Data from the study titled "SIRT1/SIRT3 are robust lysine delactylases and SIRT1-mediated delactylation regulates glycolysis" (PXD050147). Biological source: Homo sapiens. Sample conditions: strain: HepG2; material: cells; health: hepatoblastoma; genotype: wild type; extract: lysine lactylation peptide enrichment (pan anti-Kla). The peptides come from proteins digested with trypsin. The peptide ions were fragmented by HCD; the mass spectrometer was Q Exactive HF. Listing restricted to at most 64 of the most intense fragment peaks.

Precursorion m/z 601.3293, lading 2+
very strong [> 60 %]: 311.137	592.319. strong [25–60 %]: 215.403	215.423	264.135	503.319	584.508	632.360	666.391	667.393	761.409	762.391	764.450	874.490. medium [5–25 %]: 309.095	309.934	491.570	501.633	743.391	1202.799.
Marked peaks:
ion	m/z
y4	503.32
y5	632.36
y6	761.41
y7	874.49
y6-H2O	743.39
b3-NH3	311.14
p-H2O^2	592.32
Interpretation: QAQLEEGK(lac)VK (prob. 0.35)